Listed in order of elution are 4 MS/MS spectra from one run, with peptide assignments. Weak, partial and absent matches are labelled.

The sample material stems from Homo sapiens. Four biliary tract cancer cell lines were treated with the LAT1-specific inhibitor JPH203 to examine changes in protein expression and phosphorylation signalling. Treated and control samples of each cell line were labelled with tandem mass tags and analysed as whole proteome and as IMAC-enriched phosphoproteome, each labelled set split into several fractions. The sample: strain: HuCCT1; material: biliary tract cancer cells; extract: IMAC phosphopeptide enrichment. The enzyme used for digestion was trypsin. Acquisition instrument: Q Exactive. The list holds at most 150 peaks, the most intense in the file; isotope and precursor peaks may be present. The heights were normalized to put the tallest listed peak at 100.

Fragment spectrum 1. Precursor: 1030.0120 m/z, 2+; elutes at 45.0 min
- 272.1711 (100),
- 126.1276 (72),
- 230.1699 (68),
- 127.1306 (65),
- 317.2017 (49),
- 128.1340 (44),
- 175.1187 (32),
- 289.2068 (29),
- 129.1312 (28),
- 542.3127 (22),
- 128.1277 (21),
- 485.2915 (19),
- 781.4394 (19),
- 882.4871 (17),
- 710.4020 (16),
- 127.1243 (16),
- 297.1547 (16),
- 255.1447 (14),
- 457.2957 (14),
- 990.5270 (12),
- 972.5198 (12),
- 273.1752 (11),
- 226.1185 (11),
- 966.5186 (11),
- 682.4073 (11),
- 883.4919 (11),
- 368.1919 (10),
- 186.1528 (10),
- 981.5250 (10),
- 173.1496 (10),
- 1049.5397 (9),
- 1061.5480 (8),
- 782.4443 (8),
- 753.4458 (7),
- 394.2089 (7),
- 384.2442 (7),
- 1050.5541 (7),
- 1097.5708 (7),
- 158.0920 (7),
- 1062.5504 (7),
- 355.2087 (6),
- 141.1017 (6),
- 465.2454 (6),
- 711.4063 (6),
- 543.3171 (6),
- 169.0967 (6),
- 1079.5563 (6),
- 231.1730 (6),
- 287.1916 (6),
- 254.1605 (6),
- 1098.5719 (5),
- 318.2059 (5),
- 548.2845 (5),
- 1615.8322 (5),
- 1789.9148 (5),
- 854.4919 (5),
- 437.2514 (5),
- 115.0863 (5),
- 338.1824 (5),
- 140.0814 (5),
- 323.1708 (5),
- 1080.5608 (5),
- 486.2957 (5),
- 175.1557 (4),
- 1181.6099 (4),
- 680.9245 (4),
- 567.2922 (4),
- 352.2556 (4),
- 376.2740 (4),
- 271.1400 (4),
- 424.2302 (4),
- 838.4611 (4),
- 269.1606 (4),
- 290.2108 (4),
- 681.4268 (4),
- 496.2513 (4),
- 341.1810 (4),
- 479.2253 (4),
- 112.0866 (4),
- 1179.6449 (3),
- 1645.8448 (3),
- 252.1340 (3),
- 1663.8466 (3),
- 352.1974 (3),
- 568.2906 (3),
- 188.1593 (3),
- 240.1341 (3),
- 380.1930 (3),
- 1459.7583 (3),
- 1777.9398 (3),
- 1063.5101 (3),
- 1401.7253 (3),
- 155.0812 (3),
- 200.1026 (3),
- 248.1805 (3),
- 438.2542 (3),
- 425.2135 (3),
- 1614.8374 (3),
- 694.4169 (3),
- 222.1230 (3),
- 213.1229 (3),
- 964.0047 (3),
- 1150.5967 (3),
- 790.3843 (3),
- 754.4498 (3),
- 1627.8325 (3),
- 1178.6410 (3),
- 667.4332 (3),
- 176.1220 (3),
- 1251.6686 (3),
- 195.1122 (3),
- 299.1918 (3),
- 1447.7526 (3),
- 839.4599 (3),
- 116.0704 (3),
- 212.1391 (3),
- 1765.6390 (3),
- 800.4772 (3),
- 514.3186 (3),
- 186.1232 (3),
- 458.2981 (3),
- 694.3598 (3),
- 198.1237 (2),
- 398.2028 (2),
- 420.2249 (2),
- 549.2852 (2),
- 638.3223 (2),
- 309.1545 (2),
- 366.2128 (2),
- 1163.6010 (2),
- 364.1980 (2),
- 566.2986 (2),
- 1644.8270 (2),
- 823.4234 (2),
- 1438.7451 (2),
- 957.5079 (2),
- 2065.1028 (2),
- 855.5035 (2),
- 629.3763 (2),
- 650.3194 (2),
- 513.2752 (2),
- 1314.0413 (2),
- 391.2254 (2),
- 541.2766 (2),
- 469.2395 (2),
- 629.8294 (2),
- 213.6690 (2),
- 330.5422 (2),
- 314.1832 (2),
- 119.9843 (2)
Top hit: [+229.1629]-SPAGPAATPAQAQAAST[+79.9663]PR - very strong, 98%
Annotation:
- 112.09: imm R-NH3
- 126.13: reporter ion
- 127.12: reporter ion
- 127.13: reporter ion
- 128.13: reporter ion
- 128.13: reporter ion
- 129.13: reporter ion
- 141.10: internal PA-CO
- 155.08: internal GP
- 158.09: y1-NH3
- 169.10: internal PA
- 175.12: y1
- 176.12: y1 M+1
- 200.10: internal AQ
- 226.12: internal PAG
- 230.17: intact tag
- 231.17: intact tag M+1
- 240.13: internal PAA
- 254.16: y2-H2O
- 255.14: y2-NH3
- 271.14: internal AQA
- 272.17: y2
- 273.18: y2 M+1
- 289.21: a1
- 290.21: a1 M+1
- 297.15: internal PAQ
- 317.20: b1
- 318.21: b1 M+1
- 323.17: internal PAGP
- 341.18: internal PAAT
- 355.21: y3-H3PO4
- 368.19: internal PAQA
- 394.21: internal PAGPA
- 398.20: internal TPAQ
- 457.30: a3
- 458.30: a3 M+1
- 465.25: internal PAGPAA
- 485.29: b3
- 486.30: b3 M+1
- 496.25: internal PAQAQ
- 513.28: y5-H3PO4
- 514.32: a4
- 542.31: b4
- 543.32: b4 M+1
- 682.41: a6
- 710.40: b6
- 711.41: b6 M+1
- 753.45: a7
- 754.45: a7 M+1
- 781.44: b7
- 782.44: b7 M+1
- 854.49: a8
- 882.49: b8
- 883.49: b8 M+1
- 1079.56: y11-H3PO4
- 1080.56: y11-H3PO4 M+1
- 1178.64: b11
- 1179.64: b11 M+1

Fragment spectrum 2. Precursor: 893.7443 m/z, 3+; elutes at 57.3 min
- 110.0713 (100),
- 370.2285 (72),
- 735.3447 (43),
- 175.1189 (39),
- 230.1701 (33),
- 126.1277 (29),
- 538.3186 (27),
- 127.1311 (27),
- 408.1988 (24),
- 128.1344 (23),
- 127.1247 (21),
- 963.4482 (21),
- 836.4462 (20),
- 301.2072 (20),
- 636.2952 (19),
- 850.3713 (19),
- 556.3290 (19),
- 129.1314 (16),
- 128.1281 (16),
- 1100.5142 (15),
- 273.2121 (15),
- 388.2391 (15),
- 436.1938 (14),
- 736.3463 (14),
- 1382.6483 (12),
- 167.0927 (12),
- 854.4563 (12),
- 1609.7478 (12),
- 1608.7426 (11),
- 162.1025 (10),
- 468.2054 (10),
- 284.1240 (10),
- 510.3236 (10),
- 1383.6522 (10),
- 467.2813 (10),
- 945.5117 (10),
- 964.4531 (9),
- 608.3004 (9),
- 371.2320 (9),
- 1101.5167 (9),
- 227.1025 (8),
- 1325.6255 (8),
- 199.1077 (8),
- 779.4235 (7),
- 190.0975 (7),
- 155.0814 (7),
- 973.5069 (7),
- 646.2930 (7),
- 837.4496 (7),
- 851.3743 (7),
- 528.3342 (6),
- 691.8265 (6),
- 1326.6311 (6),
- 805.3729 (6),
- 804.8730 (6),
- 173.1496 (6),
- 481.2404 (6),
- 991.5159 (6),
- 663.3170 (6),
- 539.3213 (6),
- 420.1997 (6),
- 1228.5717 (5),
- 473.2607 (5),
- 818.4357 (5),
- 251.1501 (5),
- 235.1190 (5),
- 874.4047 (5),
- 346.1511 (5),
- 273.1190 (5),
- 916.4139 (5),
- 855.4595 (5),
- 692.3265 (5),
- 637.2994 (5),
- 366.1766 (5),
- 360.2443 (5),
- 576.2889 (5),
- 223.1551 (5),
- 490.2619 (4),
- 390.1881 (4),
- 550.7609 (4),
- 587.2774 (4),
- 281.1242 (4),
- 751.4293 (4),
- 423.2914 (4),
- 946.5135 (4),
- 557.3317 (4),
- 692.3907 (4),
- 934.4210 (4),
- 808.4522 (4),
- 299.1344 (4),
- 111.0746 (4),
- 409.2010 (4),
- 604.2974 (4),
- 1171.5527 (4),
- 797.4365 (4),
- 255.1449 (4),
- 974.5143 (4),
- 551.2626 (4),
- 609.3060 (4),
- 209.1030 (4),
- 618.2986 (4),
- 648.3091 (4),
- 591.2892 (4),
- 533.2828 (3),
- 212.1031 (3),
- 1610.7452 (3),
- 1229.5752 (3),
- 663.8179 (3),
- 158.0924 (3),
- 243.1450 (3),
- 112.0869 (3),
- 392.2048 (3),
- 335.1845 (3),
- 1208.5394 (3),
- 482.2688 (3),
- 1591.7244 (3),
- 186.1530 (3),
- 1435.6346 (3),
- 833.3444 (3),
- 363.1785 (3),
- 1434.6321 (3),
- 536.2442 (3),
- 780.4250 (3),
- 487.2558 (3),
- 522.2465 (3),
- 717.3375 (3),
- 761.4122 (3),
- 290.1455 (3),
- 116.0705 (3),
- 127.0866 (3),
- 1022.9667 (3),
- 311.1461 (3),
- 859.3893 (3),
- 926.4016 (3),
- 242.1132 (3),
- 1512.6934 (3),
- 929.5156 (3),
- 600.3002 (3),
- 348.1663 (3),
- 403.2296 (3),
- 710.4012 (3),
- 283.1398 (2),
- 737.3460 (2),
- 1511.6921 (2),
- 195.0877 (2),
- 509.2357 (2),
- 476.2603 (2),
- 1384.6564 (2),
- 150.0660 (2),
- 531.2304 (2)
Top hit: [+229.1629]-AS[+79.9663]PAPGSGHPEGPGAHLDMNSLDR - very strong, 99%
Annotation:
- 110.07: imm H
- 111.07: imm H M+1
- 112.09: imm R-NH3
- 126.13: reporter ion
- 127.09: internal PG-CO
- 127.12: reporter ion
- 127.13: reporter ion
- 128.13: reporter ion
- 128.13: reporter ion
- 129.13: reporter ion
- 155.08: internal PG
- 158.09: y1-NH3
- 167.09: internal GH-CO
- 175.12: y1
- 195.09: internal GH
- 199.11: internal PE-CO
- 209.10: internal AH
- 212.10: internal GPG
- 223.16: internal HL-CO
- 227.10: internal PE
- 230.17: intact tag
- 235.12: internal HP
- 242.11: internal PGS
- 251.15: internal HL
- 273.12: y2-NH3
- 273.21: a1
- 283.14: internal GPGA
- 284.12: internal PEG
- 290.15: y2
- 299.13: internal PGSG
- 301.21: b1
- 363.18: internal PGAH
- 366.18: internal HLD
- 370.23: b2-H3PO4
- 371.23: b2-H3PO4 M+1
- 403.23: y3
- 436.19: internal PGSGH
- 467.28: b3-H3PO4
- 468.21: b2
- 476.26: internal PGAHL
- 487.26: b9-H3PO4++
- 490.26: y4
- 509.24: internal PEGPGA
- 536.24: b9++
- 538.32: b4-H3PO4
- 539.32: b4-H3PO4 M+1
- 550.76: y9++
- 551.26: y9++ M+1
- 587.28: y5-NH3
- 591.29: internal PGAHLD
- 600.30: b11-H3PO4++
- 608.30: a4
- 609.31: a4 M+1
- 636.30: b4
- 637.30: b4 M+1
- 663.32: y12++
- 663.82: y12++ M+1
- 691.83: y13++
- 692.33: y13++ M+1
- 692.39: b6-H3PO4
- 717.34: y6-H2O
- 735.34: y6
- 736.35: y6 M+1
- 737.35: y6 M+2
- 779.42: b7-H3PO4
- 780.43: b7-H3PO4 M+1
- 804.87: y15++
- 805.37: y15++ M+1
- 833.34: y7-NH3
- 836.45: b8-H3PO4
- 837.45: b8-H3PO4 M+1
- 850.37: y7
- 851.37: y7 M+1
- 859.39: b7-H2O
- 916.41: b8-H2O
- 934.42: b8
- 963.45: y8
- 964.45: y8 M+1
- 973.51: b9-H3PO4
- 974.51: b9-H3PO4 M+1
- 1100.51: y9
- 1101.52: y9 M+1
- 1171.55: y10
- 1228.57: y11
- 1229.58: y11 M+1
- 1325.63: y12
- 1326.63: y12 M+1
- 1382.65: y13
- 1383.65: y13 M+1
- 1384.66: y13 M+2
- 1511.69: y14
- 1512.69: y14 M+1
- 1591.72: y15-NH3
- 1608.74: y15
- 1609.75: y15 M+1
- 1610.75: y15 M+2

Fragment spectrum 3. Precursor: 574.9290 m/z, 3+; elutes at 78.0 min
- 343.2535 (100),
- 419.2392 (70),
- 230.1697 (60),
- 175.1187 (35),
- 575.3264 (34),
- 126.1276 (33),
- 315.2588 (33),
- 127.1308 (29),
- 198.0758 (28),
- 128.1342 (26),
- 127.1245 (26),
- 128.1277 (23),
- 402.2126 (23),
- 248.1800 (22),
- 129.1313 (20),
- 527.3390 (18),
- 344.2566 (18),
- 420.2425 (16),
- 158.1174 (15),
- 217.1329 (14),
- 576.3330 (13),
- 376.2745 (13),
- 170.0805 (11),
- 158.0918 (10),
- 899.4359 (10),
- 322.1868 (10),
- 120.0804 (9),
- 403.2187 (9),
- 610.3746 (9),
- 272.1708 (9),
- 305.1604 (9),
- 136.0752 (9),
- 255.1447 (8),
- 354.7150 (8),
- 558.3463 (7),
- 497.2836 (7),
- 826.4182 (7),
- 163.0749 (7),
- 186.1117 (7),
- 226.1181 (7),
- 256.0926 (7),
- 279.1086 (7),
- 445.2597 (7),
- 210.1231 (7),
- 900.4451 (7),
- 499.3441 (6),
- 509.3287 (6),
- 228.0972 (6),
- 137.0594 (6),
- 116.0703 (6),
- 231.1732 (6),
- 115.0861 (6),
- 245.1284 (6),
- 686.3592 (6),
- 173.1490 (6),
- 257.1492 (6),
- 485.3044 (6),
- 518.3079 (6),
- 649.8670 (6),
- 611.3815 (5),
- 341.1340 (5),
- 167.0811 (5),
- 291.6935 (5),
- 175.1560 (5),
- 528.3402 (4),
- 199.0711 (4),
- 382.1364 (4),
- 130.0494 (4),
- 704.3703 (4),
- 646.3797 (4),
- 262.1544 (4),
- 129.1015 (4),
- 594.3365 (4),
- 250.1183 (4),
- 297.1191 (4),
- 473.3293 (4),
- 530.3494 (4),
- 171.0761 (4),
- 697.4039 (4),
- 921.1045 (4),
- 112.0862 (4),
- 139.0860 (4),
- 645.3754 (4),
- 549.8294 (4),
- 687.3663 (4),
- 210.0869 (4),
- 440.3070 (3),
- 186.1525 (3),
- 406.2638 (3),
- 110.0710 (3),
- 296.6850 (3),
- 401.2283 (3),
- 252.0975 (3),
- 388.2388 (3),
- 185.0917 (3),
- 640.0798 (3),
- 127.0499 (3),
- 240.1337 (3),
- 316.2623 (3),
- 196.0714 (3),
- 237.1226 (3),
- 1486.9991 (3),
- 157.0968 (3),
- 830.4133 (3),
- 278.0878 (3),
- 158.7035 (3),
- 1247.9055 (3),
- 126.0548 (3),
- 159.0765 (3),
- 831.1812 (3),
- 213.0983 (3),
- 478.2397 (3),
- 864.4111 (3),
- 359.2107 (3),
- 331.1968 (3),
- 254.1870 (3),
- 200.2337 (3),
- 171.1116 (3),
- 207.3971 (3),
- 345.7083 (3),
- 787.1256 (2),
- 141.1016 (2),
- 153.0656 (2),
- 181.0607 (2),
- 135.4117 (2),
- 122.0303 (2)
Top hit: [+229.1629]-LPSTS[+79.9663]GS[+79.9663]EGVPFR - weak, 55% / [+229.1629]-LPST[+79.9663]SGS[+79.9663]EGVPFR - very weak, 35%
The peaks do not settle the modification site.
Annotation (first sequence):
- 112.09: imm R-NH3
- 120.08: imm F
- 126.13: reporter ion
- 127.12: reporter ion
- 127.13: reporter ion
- 128.13: reporter ion
- 128.13: reporter ion
- 129.10: internal GV-CO
- 129.13: reporter ion
- 157.10: internal GV
- 158.09: y1-NH3
- 167.08: internal PS-H2O
- 175.12: y1
- 185.09: internal PS
- 210.12: y3++
- 217.13: internal PF-CO
- 230.17: intact tag
- 231.17: intact tag M+1
- 245.13: internal PF
- 305.16: y2-NH3
- 315.26: a1
- 316.26: a1 M+1
- 322.19: y2
- 343.25: b1
- 344.26: b1 M+1
- 401.23: y3-H2O
- 402.21: y3-NH3
- 403.22: y3-NH3 M+1
- 419.24: y3
- 420.24: y3 M+1
- 440.31: b2
- 499.34: a3
- 509.33: b3-H2O
- 518.31: y4
- 527.34: b3
- 528.34: b3 M+1
- 610.37: b4-H2O
- 611.38: b4-H2O M+1
- 686.36: y6-H2O
- 687.37: y6-H2O M+1
- 697.40: b5-H3PO4
- 704.37: y6
- 830.41: y8-H3PO4

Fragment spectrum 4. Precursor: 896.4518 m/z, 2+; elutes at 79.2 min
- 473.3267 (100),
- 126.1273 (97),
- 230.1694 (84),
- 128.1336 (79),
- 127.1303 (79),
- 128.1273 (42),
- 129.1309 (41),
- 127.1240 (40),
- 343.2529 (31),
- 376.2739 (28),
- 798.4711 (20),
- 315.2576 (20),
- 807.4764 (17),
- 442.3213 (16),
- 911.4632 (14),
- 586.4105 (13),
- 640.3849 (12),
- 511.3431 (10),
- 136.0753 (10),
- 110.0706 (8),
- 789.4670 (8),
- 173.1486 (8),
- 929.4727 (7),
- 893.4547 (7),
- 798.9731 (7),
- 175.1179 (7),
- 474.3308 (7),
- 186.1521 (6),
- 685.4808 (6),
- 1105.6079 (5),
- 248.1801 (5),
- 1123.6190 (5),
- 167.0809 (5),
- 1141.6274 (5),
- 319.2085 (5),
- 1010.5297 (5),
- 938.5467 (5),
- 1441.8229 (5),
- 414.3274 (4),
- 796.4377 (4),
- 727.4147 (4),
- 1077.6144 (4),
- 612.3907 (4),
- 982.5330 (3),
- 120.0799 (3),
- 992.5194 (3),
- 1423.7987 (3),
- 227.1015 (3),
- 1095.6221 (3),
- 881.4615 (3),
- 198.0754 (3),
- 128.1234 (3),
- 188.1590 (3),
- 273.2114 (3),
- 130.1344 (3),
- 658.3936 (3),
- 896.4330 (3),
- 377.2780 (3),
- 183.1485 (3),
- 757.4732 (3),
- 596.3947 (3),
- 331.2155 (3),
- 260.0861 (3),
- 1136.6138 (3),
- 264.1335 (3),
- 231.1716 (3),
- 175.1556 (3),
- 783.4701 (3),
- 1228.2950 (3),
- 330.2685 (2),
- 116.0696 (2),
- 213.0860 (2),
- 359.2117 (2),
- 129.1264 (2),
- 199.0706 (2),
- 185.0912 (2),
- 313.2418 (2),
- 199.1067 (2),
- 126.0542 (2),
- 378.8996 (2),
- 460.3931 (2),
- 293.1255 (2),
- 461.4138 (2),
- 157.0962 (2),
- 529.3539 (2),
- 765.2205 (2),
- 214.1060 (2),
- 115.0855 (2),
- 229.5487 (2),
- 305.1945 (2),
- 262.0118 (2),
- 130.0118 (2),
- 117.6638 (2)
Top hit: [+229.1629]-LVSES[+79.9663]S[+79.9663]DVLPK[+229.1629] - very strong, 98%
Annotation:
- 126.13: reporter ion
- 127.12: reporter ion
- 127.13: reporter ion
- 128.12: reporter ion
- 128.13: reporter ion
- 128.13: reporter ion
- 129.13: reporter ion
- 129.13: reporter ion
- 130.13: reporter ion
- 230.17: intact tag
- 231.17: intact tag M+1
- 315.26: a1
- 343.25: b1
- 376.27: y1
- 377.28: y1 M+1
- 414.33: a2
- 442.32: b2
- 473.33: y2
- 474.33: y2 M+1
- 511.34: b3-H2O
- 529.35: b3
- 586.41: y3
- 640.38: b4-H2O
- 658.39: b4
- 685.48: y4
- 727.41: b5-H3PO4